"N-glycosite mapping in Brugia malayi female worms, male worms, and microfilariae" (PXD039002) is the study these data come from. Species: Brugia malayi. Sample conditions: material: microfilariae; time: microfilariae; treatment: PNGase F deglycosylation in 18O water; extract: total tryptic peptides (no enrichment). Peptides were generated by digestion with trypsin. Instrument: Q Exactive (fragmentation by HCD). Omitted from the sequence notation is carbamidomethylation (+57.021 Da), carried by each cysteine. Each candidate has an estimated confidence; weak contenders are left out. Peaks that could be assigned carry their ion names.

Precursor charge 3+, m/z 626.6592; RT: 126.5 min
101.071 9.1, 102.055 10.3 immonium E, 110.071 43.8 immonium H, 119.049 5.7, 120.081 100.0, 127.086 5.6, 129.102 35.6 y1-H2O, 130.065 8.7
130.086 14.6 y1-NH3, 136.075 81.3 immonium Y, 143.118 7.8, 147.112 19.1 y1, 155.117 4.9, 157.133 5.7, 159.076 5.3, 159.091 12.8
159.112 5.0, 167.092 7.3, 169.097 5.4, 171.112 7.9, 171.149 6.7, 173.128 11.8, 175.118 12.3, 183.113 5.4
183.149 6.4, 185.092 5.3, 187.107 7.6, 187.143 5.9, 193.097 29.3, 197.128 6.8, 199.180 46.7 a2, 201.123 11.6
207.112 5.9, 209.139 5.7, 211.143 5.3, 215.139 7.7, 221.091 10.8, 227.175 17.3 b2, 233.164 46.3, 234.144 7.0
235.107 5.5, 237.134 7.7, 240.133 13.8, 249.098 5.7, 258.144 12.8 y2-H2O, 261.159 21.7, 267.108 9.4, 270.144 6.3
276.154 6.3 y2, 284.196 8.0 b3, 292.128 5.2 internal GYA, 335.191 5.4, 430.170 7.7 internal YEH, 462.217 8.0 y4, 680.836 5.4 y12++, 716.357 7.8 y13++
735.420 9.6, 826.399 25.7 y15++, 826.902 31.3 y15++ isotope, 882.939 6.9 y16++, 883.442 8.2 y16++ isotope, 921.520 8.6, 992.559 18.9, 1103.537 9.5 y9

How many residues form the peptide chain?
Residue count: 17.

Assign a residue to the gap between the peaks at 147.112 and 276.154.
Subtraction gives 129.042, which matches the residue mass of glutamate (E) (129.043).

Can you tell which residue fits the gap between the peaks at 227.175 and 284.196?
Gap of 57.021 observed, consistent with residue mass 57.021 for glycine (G).

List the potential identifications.
#1 ILGYAGTVYEHVLGEEK (prob. 0.99)

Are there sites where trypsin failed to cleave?
Missed sites: 0.

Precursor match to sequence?
We calculate m/z 626.6596, so the error is -0.7 ppm.